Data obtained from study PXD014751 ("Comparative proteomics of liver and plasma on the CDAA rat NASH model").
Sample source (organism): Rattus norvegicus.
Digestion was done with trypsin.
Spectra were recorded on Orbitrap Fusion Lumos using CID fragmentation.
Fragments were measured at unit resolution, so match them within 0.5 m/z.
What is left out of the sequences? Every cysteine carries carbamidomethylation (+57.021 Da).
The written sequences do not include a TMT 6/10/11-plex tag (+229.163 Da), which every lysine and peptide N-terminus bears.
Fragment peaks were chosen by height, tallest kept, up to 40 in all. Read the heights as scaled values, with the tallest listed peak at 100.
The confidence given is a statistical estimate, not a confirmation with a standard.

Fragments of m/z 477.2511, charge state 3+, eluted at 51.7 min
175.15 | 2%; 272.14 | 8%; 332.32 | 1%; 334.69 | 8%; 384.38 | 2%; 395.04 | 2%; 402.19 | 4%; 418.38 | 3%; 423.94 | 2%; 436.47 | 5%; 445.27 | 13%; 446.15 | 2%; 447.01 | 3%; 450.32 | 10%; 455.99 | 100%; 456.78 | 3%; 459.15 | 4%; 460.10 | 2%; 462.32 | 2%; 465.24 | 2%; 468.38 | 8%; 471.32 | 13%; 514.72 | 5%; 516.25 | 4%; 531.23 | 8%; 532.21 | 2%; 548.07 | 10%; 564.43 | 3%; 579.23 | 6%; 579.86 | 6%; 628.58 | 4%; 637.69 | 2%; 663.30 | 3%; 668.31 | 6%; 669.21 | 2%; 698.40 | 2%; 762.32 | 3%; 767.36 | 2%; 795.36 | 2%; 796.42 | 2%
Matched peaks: 402.19 -> y(3)+, 531.23 -> y(4)+, 668.31 -> y(5)+, 334.69 -> y(5)++, 767.36 -> y(6)+, 445.27 -> b(2)+, 516.25 -> b(3)+, 663.30 -> b(4)+, 762.32 -> b(5)+, 450.32 -> b(6)++, 514.72 -> b(7)++, 564.43 -> b(8)++, 471.32 -> parent-H2O+++, 446.15 -> b(2)+ iso1, 532.21 -> y(4)+ iso1, 669.21 -> y(5)+ iso1
Possible peptides: {"TNAM[Oxidation]VHEVQR": 0.99}
Monoisotopic mass: 1428.7346 Da
Precursor error: -2.2 ppm
Backbone bonds with an ion: 7 of 9
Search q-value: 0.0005
Precursor neutral mass: 1428.731 Da
Cleavage: one end was not made by the enzyme
Stretches of unproven order: T1-N2, Q9-R10